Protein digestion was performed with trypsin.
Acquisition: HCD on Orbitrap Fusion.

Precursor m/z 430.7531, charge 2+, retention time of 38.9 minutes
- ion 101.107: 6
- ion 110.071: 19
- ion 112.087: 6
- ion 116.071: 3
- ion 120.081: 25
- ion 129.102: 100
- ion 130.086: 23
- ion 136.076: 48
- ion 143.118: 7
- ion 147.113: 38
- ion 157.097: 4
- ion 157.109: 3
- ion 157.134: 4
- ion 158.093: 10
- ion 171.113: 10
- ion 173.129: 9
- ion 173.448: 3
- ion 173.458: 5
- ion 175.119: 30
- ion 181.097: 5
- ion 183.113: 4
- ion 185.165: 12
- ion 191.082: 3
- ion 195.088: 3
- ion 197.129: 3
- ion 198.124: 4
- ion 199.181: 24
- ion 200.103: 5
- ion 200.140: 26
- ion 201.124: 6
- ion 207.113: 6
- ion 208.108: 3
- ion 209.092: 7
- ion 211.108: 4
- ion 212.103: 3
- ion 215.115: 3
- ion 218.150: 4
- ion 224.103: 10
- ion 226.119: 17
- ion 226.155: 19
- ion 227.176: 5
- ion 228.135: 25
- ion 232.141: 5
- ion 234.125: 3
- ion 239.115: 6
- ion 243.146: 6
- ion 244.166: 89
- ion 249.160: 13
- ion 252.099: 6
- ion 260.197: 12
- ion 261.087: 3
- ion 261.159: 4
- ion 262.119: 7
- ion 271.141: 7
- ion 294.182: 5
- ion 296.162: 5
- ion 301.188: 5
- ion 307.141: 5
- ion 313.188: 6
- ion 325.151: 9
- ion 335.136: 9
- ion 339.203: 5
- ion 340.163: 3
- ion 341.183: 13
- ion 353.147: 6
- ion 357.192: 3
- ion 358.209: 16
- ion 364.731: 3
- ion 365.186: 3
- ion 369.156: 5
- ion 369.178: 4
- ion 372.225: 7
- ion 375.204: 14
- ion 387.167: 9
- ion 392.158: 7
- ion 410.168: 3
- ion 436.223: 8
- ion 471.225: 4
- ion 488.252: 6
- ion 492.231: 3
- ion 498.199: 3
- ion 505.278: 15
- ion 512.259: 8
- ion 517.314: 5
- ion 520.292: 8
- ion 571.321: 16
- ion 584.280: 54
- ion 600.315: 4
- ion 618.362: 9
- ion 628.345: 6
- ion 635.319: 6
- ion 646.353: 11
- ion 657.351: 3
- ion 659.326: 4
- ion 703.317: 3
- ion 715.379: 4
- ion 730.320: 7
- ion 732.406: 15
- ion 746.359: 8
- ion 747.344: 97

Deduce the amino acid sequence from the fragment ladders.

The precursor has m/z 430.7531 and charge 2+, which gives a neutral mass of 859.492 Da.

y series, read from the C-terminus, beginning at water plus a proton (19.018):
y1 147.113: +128.095 = K
y2 244.166: +97.053 = P
y3 358.209: +114.043 = N
y4 505.278: +147.069 = F
y5 618.362: +113.084 = L/I
y6 732.406: +114.044 = N
Remaining mass between the last y ion and MH+: 128.09 = K

It matches KNIFNPK, which is 859.492 Da by calculation. Caveat: nothing in these steps tells L from I.

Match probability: 0.99
Identified fragments: 101.107 = a(1)+; 120.081 = imm F; 129.102 = y(1)-H2O+; 130.086 = y(1)-NH3+; 147.113 = y(1)+; 226.119 = b(2)-NH3+; 226.155 = y(2)-H2O+; 243.146 = b(2)+; 244.166 = y(2)+; 339.203 = b(3)-NH3+; 341.183 = y(3)-NH3+; 358.209 = y(3)+; 375.204 = int(NIF); 488.252 = y(4)-NH3+; 505.278 = y(4)+; 600.315 = b(5)-NH3+; 618.362 = y(5)+; 715.379 = y(6)-NH3+; 732.406 = y(6)+